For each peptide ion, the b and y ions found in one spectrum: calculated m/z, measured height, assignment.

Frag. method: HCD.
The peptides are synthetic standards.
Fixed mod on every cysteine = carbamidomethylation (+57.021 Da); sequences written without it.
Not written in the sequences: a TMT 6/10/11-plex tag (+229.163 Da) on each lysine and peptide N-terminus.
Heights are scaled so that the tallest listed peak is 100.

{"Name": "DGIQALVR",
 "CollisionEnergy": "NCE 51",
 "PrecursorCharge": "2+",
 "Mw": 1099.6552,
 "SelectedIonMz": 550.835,
 "ions": {"515.303": [100, "b3"], "643.361": [99, "b4"], "175.119": [86, "y1"], "402.219": [79, "b2"], "345.197": [32, "b1"], "714.398": [23, "b5"], "756.473": [21, "y7"], "274.187": [10, "y2"], "458.309": [6, "y4"], "387.271": [5, "y3"], "586.367": [3, "y5"], "699.451": [1, "y6"]}}

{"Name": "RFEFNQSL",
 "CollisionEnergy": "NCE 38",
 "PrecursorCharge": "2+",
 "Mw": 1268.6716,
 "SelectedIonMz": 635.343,
 "ions": {"526.280": [100, "b6^2+"], "462.250": [80, "b5^2+"], "923.494": [49, "b5"], "569.796": [45, "b7^2+"], "219.134": [36, "y2"], "132.102": [32, "y1"], "662.382": [24, "b3"], "386.271": [18, "b1"], "809.451": [15, "b4"], "1051.552": [13, "b6"], "405.229": [12, "b4^2+"], "347.193": [3, "y3"]}}

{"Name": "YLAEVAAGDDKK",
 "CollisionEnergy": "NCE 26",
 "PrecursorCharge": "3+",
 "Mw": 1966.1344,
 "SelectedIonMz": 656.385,
 "ions": {"367.270": [100, "y2^2+"], "424.784": [87, "y3^2+"], "731.419": [25, "y10^2+"], "787.961": [22, "y11^2+"], "631.379": [21, "y8^2+"], "393.234": [17, "b1"], "1234.615": [16, "b10"], "581.845": [15, "y7^2+"], "1119.588": [15, "b9"], "706.397": [14, "b4"], "506.318": [12, "b2"], "510.808": [12, "y5^2+"], "546.327": [12, "y6^2+"], "695.901": [12, "y9^2+"], "805.466": [10, "b5"], "577.355": [6, "b3"], "796.440": [6, "b11^2+"], "376.276": [5, "y1"], "876.503": [5, "b6"], "482.297": [4, "y4^2+"], "947.540": [4, "b7"], "733.534": [2, "y2"], "1020.609": [2, "y5"], "1091.646": [1, "y6"]}}

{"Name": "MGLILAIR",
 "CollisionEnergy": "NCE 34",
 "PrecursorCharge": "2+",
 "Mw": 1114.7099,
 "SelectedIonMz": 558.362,
 "ions": {"175.119": [100, "y1"], "828.521": [75, "b6"], "644.400": [66, "b4"], "757.484": [48, "b5"], "531.316": [36, "b3"], "755.514": [36, "y7"], "361.211": [25, "b1"], "941.606": [21, "b7"], "585.408": [11, "y5"], "418.232": [10, "b2"], "472.324": [7, "y4"], "288.203": [5, "y2"], "359.240": [5, "y3"], "698.492": [5, "y6"]}}

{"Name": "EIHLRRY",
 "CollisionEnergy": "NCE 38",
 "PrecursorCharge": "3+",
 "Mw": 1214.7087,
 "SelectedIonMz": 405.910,
 "ions": {"359.213": [100, "b1"], "472.297": [77, "b2"], "429.259": [22, "y6^2+"], "609.356": [18, "b3"], "305.182": [15, "b3^2+"], "338.182": [10, "y2"], "439.774": [8, "b5^2+"], "304.187": [5, "y4^2+"], "372.717": [5, "y5^2+"], "494.283": [5, "y3"], "722.440": [4, "b4"], "247.645": [2, "y3^2+"], "361.724": [2, "b4^2+"], "607.367": [2, "y4"], "182.081": [1, "y1"]}}

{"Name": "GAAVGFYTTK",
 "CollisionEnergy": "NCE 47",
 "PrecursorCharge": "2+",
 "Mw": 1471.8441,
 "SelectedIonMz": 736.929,
 "ions": {"358.229": [100, "b2"], "429.266": [98, "b3"], "287.192": [47, "b1"], "585.356": [41, "b5"], "528.334": [30, "b4"], "376.276": [25, "y1"], "477.323": [13, "y2"], "732.424": [12, "b6"], "578.371": [11, "y3"], "741.434": [4, "y4"], "895.488": [3, "b7"], "945.524": [2, "y6"]}}

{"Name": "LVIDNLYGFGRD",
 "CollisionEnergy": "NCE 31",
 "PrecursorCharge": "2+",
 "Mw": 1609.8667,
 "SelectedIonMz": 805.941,
 "ions": {"670.434": [100, "b4"], "941.448": [93, "y8"], "343.254": [77, "b1"], "739.422": [58, "b11^2+"], "442.323": [56, "b2"], "1268.627": [36, "y11"], "1169.559": [31, "y10"], "897.561": [29, "b6"], "784.477": [25, "b5"], "555.407": [20, "b3"], "1056.474": [17, "y9"], "1060.624": [16, "b7"], "551.257": [13, "y5"], "1117.646": [13, "b8"], "714.321": [12, "y6"], "827.405": [8, "y7"], "347.167": [6, "y3"], "1264.714": [6, "b9"], "494.236": [5, "y4"], "290.146": [3, "y2"], "1321.735": [2, "b10"]}}